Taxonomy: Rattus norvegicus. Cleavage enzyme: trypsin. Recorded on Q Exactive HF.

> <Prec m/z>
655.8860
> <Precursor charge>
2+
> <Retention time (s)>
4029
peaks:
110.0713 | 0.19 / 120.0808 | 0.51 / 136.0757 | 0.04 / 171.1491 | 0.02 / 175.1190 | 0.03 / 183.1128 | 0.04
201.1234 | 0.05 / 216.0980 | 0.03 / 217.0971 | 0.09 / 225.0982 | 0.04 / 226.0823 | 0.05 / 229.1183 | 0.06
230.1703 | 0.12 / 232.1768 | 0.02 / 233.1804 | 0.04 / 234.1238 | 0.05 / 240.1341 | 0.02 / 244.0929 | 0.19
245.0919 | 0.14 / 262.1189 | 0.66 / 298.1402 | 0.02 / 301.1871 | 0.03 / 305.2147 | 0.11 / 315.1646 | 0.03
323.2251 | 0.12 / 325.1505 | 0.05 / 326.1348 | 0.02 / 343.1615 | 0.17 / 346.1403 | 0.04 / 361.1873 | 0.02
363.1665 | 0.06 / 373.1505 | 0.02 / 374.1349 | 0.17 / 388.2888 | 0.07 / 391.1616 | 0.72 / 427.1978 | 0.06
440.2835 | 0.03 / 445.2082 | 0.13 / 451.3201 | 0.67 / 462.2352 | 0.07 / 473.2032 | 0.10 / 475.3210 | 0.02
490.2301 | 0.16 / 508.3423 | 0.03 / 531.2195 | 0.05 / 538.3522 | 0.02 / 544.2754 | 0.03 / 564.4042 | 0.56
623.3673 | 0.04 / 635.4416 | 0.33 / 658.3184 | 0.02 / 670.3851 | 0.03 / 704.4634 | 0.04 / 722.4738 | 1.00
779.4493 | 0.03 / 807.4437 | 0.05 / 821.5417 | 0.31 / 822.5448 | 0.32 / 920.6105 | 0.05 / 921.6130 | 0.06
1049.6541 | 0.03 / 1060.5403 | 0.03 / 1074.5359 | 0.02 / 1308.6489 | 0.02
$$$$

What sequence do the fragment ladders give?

Precursor m/z = 655.8860, charge = 2+, neutral mass = 1309.757 Da.

Stepping through the y ions from the C-terminus, beginning from water plus a proton (19.018):
y1 451.3201: +432.3023 = K(+304.21)
y2 564.4042: +113.0841 = L/I
y3 635.4416: +71.0374 = A
y4 722.4738: +87.0322 = S
y5 821.5417: +99.0679 = V
y6 920.6105: +99.0688 = V
y7 1049.6541: +129.0436 = E
MH+ - last y ion: 261.11 = a gap (could be F + N, in either order)

The b ions, taken from the N-terminus, build up from a proton (1.007):
b2 262.1189: +261.1116 = a gap (could be F + N, in either order)
b3 391.1616: +129.0427 = E
b4 490.2301: +99.0685 = V

That gives [261.1116]EVVSALK[TMTpro]; these steps do not settle the rest. Any L could be I.

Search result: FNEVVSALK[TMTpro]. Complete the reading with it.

261.1116 = FN (calculated 261.111)
Calculated mass 1309.757 Da; observed 1309.757 Da.

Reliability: almost certain, 99%
Peaks accounted for: 451.3201: y(1) | 564.4042: y(2) | 635.4416: y(3) | 722.4738: y(4) | 821.5417: y(5) | 920.6105: y(6) | 1049.6541: y(7) | 262.1189: b(2) | 391.1616: b(3) | 490.2301: b(4) | 704.4634: y(4)-H2O | 245.0919: b(2)-NH3 | 373.1505: b(3)-H2O | 374.1349: b(3)-NH3 | 473.2032: b(4)-NH3 | 658.3184: b(6)-H2O | 234.1238: a(2) | 363.1665: a(3) | 462.2352: a(4) | 201.1234: int. EV-CO | 216.0980: int. NE-CO | 226.0823: int. NE-H2O | 229.1183: int. EV | 244.0929: int. NE | 325.1505: int. NEV-H2O | 343.1615: int. NEV | 120.0808: imm F | 305.2147: whole tag | 822.5448: y(5) M+1